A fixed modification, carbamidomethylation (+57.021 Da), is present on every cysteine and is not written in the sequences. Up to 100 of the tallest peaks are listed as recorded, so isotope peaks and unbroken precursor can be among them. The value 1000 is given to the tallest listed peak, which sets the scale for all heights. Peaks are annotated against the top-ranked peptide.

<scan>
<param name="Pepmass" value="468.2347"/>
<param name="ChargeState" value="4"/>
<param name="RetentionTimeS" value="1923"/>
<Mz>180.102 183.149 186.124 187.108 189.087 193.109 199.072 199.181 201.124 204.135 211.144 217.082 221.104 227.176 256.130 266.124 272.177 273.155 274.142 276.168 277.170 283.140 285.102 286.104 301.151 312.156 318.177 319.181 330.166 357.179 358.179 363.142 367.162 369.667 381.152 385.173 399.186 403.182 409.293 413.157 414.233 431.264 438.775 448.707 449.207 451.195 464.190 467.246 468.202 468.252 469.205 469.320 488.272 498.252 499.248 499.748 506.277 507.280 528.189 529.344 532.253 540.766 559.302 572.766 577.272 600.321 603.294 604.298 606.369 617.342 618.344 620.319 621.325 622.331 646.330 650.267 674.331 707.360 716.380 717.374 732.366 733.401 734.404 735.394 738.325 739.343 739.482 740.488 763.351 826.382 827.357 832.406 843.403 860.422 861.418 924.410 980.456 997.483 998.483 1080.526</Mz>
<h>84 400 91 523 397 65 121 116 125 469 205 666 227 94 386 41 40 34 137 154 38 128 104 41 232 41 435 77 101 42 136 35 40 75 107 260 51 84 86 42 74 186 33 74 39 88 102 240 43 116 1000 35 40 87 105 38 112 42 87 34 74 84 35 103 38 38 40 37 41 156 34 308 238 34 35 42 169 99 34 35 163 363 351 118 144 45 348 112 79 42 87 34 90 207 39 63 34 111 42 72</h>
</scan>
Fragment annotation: 186.12 -> y2-H2O, 187.11 -> b2, 204.14 -> y2, 256.13 -> b3-H2O, 274.14 -> b3, 301.15 -> y3-NH3, 312.16 -> internal SEL-H2O, 318.18 -> y3, 319.18 -> y3 M+1, 330.17 -> internal SEL, 358.18 -> y6-NH3²⁺, 381.15 -> internal HQD, 385.17 -> b4-H2O, 403.18 -> b4, 414.23 -> y4-NH3, 431.26 -> y4, 498.25 -> b5-H2O, 499.25 -> y8²⁺, 499.75 -> y8²⁺ M+1, 528.19 -> internal M(+15.99)HQD, 540.77 -> y9-CH4SO²⁺, 572.77 -> y9²⁺, 600.32 -> y5-NH3, 617.34 -> y5, 618.34 -> y5 M+1, 732.37 -> y6, 738.33 -> internal PIM(+15.99)HQD, 843.40 -> y7-NH3, 860.42 -> y7, 861.42 -> y7 M+1, 980.46 -> y8-NH3, 997.48 -> y8, 998.48 -> y8 M+1, 1080.53 -> y9-CH4SO
Suggested sequence: SVSELPIM(+15.99)HQDWLNGK
Confidence in the match: firm, 99%
Molecular formula: C82H128N22O26S | Theoretical neutral mass: 1868.9091 Da | Precursor mass error: +0.3 ppm | Cleavages seen: 11 of 15 | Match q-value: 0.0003

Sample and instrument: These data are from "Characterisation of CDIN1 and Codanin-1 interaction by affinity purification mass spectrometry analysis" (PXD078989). Sampled organism(s): Homo sapiens. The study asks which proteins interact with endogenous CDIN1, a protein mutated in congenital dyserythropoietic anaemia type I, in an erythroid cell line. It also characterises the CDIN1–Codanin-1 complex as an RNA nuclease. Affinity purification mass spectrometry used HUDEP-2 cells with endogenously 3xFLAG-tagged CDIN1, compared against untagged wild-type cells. Proteins were subjected to digestion with trypsin. Tandem mass spectra were obtained on Q Exactive by means of HCD fragmentation.